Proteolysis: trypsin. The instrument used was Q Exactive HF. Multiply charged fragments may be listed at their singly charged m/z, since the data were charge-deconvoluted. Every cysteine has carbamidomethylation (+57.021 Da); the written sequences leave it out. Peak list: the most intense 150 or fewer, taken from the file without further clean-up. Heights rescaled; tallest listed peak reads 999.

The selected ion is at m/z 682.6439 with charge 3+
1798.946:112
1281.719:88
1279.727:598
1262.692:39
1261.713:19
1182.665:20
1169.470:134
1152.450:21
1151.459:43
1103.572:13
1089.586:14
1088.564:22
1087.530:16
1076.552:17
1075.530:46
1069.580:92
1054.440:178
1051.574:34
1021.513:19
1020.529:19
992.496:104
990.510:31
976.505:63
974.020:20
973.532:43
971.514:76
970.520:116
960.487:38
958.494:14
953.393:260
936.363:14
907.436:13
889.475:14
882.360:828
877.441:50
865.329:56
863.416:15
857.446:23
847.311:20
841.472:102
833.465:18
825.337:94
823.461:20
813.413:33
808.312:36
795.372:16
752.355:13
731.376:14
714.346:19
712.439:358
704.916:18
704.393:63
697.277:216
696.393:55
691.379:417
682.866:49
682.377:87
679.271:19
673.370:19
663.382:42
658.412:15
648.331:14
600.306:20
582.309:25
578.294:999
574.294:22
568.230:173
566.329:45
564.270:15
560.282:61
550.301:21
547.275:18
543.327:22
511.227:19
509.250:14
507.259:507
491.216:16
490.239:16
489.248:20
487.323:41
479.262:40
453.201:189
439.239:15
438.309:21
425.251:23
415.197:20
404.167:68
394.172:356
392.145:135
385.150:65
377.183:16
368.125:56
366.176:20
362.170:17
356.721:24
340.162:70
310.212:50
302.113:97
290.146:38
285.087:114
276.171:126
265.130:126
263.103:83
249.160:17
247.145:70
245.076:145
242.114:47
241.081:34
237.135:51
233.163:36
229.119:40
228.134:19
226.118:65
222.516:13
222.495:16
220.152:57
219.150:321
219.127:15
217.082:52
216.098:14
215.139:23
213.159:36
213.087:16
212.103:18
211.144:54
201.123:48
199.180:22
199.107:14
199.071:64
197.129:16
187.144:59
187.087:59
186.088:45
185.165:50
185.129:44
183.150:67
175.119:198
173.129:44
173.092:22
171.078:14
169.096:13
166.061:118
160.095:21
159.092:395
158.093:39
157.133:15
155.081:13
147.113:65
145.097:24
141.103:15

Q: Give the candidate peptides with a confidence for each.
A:
#1 (fo)-HVELALWDTAGQEDYDR	90%

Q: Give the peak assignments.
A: b5 at 578.294; y7 at 882.360; b4 at 507.259; b6 at 691.379; imm. W at 159.092; b3 at 394.172; y8 at 953.393; y5 at 697.277; y1 at 175.119; y9 at 1054.440; y4 at 568.230; internal ED at 245.076; y10 at 1169.470; b2 at 265.130; b1 at 166.061; b8 at 992.496; internal WD at 302.113; y6 at 825.337; y6-H2O^2 at 404.167; internal DT-H2O at 199.071; b5-H2O at 560.282; y7-NH3 at 865.329; internal DT at 217.082; a2 at 237.135; internal VE-CO at 201.123; b9-H2O at 1075.530; internal GQ at 186.088; internal LA at 185.129; y10-H2O at 1151.459; a6 at 663.382; a4 at 479.262; internal VE at 229.119; y1-NH3 at 158.093; y2 at 290.146; y6-NH3 at 808.312; internal TA-CO at 145.097; internal TA at 173.092; a5 at 550.301; imm. W 13C at 160.095; a3 at 366.176; b4-H2O at 489.248; internal LWD at 415.197; b6-H2O at 673.370; y5-H2O at 679.271; b9^2 at 547.275; internal LA-CO at 157.133; b7^2 at 439.239; y8-NH3 at 936.363; internal TA-H2O at 155.081

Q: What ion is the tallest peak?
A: m/z 578.294 represents b5, namely the first 5 residues (HVELA), charge 1+.

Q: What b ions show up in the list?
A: b1, b2, b3, b4, b5, b6, b7, b8 and b9.

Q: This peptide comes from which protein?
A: RHO1 protein (SMACR_06239, A0A8S8ZPP4), residues 53 to 69.

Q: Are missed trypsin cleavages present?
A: No site was missed.